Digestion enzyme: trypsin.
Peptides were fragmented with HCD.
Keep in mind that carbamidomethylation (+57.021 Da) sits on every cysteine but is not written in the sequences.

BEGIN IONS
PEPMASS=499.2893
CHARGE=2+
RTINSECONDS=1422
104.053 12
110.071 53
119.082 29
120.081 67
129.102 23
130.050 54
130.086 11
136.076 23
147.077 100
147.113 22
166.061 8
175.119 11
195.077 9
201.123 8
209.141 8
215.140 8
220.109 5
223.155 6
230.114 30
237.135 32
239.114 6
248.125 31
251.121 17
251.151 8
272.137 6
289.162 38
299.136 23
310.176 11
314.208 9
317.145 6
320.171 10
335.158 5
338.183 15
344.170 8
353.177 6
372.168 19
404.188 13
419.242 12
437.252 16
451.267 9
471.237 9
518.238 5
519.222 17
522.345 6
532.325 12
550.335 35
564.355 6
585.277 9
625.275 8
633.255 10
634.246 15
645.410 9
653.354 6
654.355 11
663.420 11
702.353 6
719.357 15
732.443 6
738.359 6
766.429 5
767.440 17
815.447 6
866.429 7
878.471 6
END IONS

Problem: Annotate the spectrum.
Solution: [(147.077, "y1"), (248.125, "y2"), (335.158, "y3"), (237.135, "b2"), (338.183, "b3"), (437.252, "b4"), (550.335, "b5"), (663.420, "b6"), (130.050, "y1-NH3"), (230.114, "y2-H2O"), (317.145, "y3-H2O"), (320.171, "b3-H2O"), (419.242, "b4-H2O"), (532.325, "b5-H2O"), (645.410, "b6-H2O"), (732.443, "b7-H2O"), (209.141, "a2"), (201.123, "internal-TV"), (239.114, "internal-HT"), (314.208, "internal-TVL"), (451.267, "internal-HTVL"), (110.071, "imm. H")]

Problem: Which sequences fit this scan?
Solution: {"VHTVLISTQ": "99%"}

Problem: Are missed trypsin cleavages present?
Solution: No, none.

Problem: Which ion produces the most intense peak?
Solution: m/z 147.077 is assigned as y1, that is, the last residue (Q), charge 1+.

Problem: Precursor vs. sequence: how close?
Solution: theoretical_mz=499.2875; error=+3.7 ppm.